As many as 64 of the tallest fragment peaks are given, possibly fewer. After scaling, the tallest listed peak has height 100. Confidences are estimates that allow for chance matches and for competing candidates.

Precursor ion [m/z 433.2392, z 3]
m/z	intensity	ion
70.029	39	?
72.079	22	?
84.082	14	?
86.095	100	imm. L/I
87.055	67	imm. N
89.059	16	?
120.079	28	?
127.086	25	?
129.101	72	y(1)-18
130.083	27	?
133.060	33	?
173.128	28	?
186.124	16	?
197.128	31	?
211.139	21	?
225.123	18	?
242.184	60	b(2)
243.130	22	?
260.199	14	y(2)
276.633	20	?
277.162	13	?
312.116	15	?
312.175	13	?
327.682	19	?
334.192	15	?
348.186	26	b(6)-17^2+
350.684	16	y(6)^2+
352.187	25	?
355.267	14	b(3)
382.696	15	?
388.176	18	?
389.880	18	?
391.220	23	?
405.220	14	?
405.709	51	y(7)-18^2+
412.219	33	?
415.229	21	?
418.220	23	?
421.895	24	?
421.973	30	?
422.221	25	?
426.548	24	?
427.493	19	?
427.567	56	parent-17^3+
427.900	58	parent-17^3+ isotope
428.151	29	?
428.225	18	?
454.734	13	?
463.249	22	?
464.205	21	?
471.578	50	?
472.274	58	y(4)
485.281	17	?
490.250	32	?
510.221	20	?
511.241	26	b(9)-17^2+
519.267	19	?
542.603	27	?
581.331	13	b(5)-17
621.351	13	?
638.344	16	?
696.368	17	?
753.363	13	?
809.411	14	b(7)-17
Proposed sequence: LKIDQNNPDLK, 0.90
Mods: none; Formula: C56H96N16O19; Theoretical neutral mass: 1296.7038 Da; Share of listed intensity explained: 38%; Bond coverage: 5 of 10; Precursor neutral mass: 1296.696 Da; Stretches of unproven order: L1-K2, D4-Q5, P8-D9, L10-K11

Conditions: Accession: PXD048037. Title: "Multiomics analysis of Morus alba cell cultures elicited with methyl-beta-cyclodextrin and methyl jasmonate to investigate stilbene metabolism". The sample was obtained from Morus alba. Sample conditions: material: suspension culture cells; extract: total protein, phenol extraction, tryptic digest. The protein sample was treated with trypsin for digestion. Instrument: 6550 iFunnel Q-TOF LC/MS; fragmentation: CID.